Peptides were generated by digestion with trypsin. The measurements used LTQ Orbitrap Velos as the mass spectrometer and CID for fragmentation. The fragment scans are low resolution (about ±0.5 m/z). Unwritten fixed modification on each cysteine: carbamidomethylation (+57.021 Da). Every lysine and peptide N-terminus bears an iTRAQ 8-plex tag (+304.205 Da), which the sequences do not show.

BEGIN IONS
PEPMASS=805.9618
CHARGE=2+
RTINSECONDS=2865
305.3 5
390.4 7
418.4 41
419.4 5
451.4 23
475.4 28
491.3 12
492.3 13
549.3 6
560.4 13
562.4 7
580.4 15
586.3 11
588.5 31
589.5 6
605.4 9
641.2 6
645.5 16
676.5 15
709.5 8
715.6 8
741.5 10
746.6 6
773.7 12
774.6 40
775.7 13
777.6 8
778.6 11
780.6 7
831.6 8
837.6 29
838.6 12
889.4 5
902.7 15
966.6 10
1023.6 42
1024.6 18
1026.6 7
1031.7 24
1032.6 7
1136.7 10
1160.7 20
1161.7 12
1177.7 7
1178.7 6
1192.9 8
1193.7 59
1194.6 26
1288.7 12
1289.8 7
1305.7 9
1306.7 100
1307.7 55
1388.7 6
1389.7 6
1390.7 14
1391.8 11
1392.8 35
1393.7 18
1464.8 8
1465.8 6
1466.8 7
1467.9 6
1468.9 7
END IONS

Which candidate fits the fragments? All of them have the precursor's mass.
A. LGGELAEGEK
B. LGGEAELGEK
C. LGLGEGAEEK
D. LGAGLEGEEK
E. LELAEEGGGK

C
Series b and y, matched ions: 11 for A, 8 for B, 18 for C, 10 for D and 4 for E.

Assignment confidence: 0.99
Assignments: 1193.7 (y9); 1023.6 (y7); 418.4 (b1); 774.6 (b5); 588.5 (b3); 837.6 (y5); 475.4 (b2); 1194.6 (y9 iso1); 1031.7 (b8); 451.4 (y1); 1160.7 (b9); 1024.6 (y7 iso1); 645.5 (b4); 902.7 (b7); 580.4 (y2); 775.7 (b5 iso1); 560.4 (a3); 1161.7 (b9 iso1); 838.6 (y5 iso1); 1136.7 (y8); 966.6 (y6); 709.5 (y3); 831.6 (b6); 562.4 (y2-H2O); 1032.6 (b8 iso1); 390.4 (a1); 780.6 (y4); 746.6 (a5); 589.5 (b3 iso1)